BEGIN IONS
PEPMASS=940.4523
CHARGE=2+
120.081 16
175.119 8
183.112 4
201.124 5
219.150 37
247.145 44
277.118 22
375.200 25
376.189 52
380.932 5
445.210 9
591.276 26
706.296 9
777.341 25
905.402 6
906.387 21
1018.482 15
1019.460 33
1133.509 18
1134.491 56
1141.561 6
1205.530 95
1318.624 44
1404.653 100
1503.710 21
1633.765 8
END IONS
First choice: VFEVSLADLQ[+0.9840]ADTDAER
Reliability: strong
Modifications: deamidation on Q10 | Theoretical neutral mass: 1878.8847 Da | Precursor mass error: +2.8 ppm | Source protein: Small ribosomal subunit protein eS1 (Q95V35) | Organism: Spodoptera frugiperda | Stretches of unproven order: V1-F2, V4-S5, T13-D14, A15-E16
Ion assignments: F immonium at 120.081, y1 at 175.119, int(SL-H2O) at 183.112, int(SL) at 201.124, a2 at 219.150, b2 at 247.145, int(FE) at 277.118, y3 at 375.200, b3 at 376.189, y5 at 591.276, y6 at 706.296, y7 at 777.341, y8 at 906.387, y9 at 1019.460, y10 at 1134.491, y11 at 1205.530, y12 at 1318.624, y15 at 1633.765

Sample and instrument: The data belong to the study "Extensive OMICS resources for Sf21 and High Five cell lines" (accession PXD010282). Species listed for the study: Spodoptera frugiperda and Trichoplusia ni. Conditions of this sample: strain: High Five; material: cells; extract: tryptic peptides, high pH reversed-phase prefractionated; method: MaxQuant Andromeda peak list, HCD FTMS. The proteins underwent trypsin digestion. Charge deconvolution was applied to those fragments whose charge was readable.